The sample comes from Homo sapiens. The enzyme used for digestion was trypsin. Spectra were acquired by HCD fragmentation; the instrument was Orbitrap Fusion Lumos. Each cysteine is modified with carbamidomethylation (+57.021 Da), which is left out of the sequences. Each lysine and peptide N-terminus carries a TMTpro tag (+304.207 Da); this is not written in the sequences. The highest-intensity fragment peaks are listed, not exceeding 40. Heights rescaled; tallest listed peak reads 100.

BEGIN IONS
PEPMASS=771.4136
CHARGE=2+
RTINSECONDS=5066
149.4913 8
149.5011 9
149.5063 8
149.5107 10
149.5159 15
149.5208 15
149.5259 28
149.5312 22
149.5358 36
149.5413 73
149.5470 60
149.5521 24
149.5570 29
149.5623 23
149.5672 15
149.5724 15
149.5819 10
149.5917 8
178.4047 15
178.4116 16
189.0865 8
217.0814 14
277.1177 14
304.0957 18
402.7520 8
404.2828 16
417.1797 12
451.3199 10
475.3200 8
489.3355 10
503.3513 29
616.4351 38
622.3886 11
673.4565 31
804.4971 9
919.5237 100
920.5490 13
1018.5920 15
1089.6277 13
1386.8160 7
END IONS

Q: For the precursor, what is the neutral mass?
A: The neutral mass is 1540.813 Da, from (m/z − 1.00728) × 2.

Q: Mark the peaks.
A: 404.2828 [b1 +V]; 503.3513 [b2 +V]; 616.4351 [b3 +I]; 673.4565 [b4 +G]; 804.4971 [b5 +M]; 919.5237 [b6 +D]; 1018.5920 [b7 +V]; 1089.6277 [b8 +A]; 277.1177 [y2-H2O]; 304.0957 [int. GMD]; 417.1797 [int. IGMD]

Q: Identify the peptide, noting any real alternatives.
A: VVIGMDVAASEF - 0.99

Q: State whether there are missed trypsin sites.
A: Missed cleavages: none.

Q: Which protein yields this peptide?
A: Beta-enolase (ENO3, P13929), residues 240 to 251; it is shared, with other genes numbering 1.

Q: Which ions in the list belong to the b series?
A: b1, b2, b3, b4, b5, b6, b7 and b8.

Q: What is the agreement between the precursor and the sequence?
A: The theoretical m/z is 771.4139, which gives an error of -0.3 ppm.